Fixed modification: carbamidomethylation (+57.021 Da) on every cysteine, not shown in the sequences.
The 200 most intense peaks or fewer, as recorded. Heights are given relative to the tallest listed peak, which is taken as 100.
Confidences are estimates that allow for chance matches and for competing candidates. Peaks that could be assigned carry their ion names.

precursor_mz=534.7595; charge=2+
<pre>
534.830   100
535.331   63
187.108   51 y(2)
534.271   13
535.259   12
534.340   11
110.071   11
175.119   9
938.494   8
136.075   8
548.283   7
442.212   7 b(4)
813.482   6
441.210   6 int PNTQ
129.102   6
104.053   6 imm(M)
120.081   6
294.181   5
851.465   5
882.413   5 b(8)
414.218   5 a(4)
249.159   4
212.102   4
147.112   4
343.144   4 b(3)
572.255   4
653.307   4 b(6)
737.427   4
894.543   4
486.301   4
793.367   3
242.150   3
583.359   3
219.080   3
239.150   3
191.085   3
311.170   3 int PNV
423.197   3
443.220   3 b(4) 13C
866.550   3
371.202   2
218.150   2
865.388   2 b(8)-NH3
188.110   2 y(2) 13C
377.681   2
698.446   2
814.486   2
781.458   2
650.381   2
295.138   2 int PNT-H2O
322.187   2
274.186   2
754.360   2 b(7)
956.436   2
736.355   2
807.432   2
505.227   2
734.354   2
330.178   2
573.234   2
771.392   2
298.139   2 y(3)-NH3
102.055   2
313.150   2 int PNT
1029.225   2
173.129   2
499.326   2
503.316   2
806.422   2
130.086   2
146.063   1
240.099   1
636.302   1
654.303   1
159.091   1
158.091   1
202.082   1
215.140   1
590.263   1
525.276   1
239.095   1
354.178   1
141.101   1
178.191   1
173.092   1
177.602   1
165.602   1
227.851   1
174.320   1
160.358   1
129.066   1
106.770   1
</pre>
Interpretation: MPNVPNTQPA, probability 98%
Chemical formula: C45H73N13O15S
Precursor mass error: -2.4 ppm
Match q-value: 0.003
Precursor neutral mass: 1067.504 Da
Termini: one end was not made by the enzyme

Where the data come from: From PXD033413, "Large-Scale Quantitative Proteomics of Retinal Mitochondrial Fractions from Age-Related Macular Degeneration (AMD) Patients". Taxon: Homo sapiens. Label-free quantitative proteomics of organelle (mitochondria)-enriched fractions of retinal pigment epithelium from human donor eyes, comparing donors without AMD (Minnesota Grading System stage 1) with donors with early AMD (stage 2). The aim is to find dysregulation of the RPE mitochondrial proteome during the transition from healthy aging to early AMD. Experimental condition: material: retinal pigment epithelium, organelle-enriched fraction; clinical group: early AMD (Minnesota Grading System stage 2). Peptides were generated by digestion with trypsin. The mass spectrometer used for acquisition was Orbitrap Fusion Lumos.